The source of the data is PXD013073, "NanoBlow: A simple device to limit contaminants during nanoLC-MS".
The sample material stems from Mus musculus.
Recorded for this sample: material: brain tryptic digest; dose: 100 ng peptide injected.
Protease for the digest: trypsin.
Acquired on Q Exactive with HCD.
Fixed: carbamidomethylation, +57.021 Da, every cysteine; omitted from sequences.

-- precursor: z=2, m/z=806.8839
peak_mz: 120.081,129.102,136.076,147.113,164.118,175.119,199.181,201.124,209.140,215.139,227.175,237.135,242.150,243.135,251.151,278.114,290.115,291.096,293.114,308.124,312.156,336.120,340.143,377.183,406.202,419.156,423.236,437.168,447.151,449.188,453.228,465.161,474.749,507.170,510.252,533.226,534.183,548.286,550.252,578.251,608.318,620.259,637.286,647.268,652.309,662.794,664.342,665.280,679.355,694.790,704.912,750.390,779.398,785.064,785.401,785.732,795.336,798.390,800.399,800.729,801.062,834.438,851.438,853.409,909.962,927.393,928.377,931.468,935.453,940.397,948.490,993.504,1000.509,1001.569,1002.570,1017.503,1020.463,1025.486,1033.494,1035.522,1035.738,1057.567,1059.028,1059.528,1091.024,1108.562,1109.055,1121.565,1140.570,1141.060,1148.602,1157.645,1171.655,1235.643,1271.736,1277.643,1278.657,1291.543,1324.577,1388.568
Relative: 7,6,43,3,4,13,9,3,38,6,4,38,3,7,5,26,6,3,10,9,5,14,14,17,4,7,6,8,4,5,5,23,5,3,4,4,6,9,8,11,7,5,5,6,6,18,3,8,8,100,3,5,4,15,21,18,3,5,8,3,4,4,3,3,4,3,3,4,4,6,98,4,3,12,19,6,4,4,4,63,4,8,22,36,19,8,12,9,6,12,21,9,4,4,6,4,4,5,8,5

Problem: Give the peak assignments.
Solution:
m/z 175.119: y1 +R
m/z 423.236: y3 +FT
m/z 608.318: y5 +AN
m/z 679.355: y6 +A
m/z 750.390: y7 +A
m/z 851.438: y8 +T
m/z 948.490: y9 +P
m/z 474.749: y9(2+)
m/z 1035.522: y10 +S
m/z 1148.602: y11 +L
m/z 1277.643: y12 +E
m/z 336.120: b3 +N[+0.9840]GY
m/z 465.161: b4 +E
m/z 578.251: b5 +L
m/z 665.280: b6 +S
m/z 931.468: y9-17
m/z 1017.503: y10-18
m/z 447.151: b4-18
m/z 647.268: b6-18
m/z 308.124: a3
m/z 437.168: a4
m/z 550.252: a5
m/z 637.286: a6
m/z 120.081: immonium F
m/z 136.076: immonium Y
m/z 1278.657: y12 M+1

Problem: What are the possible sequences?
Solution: N[+0.9840]GYELSPTAAANFTR (prob. 98%)